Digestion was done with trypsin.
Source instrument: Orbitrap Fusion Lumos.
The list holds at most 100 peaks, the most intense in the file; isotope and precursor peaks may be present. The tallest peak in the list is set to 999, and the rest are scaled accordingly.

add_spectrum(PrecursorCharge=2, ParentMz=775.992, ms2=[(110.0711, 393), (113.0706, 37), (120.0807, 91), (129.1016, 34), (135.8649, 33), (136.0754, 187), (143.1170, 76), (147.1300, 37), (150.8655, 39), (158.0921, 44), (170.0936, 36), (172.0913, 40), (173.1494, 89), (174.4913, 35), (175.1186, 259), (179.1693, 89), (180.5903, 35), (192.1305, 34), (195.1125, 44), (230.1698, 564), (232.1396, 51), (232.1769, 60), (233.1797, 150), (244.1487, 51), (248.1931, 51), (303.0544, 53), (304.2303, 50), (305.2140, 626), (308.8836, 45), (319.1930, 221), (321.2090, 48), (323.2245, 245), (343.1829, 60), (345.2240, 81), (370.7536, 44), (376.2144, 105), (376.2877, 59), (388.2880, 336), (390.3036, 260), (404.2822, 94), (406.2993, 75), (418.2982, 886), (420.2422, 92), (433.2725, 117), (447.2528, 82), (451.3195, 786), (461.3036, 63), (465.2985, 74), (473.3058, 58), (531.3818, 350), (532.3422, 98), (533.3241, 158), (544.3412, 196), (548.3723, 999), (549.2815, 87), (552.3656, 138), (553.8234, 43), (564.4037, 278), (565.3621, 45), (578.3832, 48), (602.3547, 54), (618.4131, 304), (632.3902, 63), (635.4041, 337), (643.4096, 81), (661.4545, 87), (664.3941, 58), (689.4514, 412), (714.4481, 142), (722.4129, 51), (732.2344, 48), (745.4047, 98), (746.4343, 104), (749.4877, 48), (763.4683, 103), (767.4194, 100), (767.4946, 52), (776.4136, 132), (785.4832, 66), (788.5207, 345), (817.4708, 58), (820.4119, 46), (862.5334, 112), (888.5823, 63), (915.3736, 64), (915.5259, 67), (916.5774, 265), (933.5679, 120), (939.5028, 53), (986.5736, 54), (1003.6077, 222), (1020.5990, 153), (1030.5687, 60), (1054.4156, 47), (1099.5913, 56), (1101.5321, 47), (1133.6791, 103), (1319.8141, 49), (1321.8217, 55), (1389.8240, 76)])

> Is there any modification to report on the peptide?
Yes, it has a TMTpro tag on the N-terminus and a TMTpro tag on K9.

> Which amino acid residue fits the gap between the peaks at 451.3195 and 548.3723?
The spacing comes out at 97.0528. That corresponds to proline (P), residue mass 97.0528.

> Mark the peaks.
y1 451.3195 | y2 548.3723 | y3 635.4041 | y4 763.4683 | y5 862.5334 | y6 933.5679 | y7 1020.5990 | y8 1133.6791 | b1 418.2982 | b2 531.3818 | b3 618.4131 | b4 689.4514 | b5 788.5207 | b6 916.5774 | b7 1003.6077 | y4-NH3 746.4343 | a1 390.3036 | a4 661.4545 | a6 888.5823 | intact tag 305.2140

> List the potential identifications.
(tmtpro)-LISAVQSPK(tmtpro) (prob. 0.99)